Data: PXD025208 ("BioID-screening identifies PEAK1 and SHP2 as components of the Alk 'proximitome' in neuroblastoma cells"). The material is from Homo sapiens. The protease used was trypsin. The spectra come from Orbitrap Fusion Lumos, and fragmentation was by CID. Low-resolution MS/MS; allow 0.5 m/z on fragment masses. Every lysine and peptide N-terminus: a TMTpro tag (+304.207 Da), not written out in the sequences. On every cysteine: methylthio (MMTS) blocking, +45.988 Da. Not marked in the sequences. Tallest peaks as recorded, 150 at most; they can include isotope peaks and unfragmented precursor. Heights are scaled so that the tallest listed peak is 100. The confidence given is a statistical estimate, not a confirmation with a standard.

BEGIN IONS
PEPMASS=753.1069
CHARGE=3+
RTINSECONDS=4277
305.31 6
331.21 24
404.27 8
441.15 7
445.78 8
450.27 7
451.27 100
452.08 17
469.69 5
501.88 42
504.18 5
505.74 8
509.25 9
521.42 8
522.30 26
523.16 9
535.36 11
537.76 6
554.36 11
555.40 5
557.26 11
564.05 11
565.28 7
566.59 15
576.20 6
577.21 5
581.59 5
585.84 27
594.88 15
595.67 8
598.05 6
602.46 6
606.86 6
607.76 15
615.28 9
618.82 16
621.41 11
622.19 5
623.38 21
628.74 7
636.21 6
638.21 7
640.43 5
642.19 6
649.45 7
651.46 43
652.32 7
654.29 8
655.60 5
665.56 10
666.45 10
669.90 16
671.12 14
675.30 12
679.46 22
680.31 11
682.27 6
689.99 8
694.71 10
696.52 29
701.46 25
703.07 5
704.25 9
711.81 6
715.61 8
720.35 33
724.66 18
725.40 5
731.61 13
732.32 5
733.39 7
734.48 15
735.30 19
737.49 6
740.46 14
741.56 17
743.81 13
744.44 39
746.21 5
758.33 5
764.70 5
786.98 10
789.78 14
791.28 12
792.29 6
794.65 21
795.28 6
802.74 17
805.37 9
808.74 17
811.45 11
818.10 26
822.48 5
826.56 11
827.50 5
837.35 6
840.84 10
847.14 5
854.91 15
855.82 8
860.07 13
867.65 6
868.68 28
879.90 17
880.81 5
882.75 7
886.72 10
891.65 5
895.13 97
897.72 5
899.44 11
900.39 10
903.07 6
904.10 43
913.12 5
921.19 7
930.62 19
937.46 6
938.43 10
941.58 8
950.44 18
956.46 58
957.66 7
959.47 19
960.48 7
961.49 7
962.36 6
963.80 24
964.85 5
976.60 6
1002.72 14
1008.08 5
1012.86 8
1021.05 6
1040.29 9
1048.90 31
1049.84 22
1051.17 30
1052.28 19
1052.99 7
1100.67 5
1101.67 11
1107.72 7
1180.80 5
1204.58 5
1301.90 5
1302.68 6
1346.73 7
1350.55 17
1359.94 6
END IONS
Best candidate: VVVVTGANSGIGFETAK
P(correct): 99%
Mass error: +0.6 ppm; Bonds covered: 12 of 16; Protein match: WW domain-containing oxidoreductase (WWOX, Q9NZC7); Protein positions: 126-142; Organism: Homo sapiens; Observed mass: 2256.299 Da; Residues whose order the peaks leave open: T5-A7, F13-E14
Annotated peaks: 404.27 [b1], 451.27 [y1], 452.08 [y1 iso1], 522.30 [y2], 523.16 [y2 iso1], 535.36 [y7++], 564.05 [y8++], 566.59 [b9++], 594.88 [b10++], 602.46 [b3], 607.76 [y9++], 623.38 [y3], 651.46 [b11++], 701.46 [b4], 744.44 [b13-H2O++], 818.10 [b14++], 868.68 [b15++], 895.13 [b16-H2O++], 899.44 [y5], 904.10 [b16++], 930.62 [b7], 956.46 [y6], 957.66 [y6 iso1]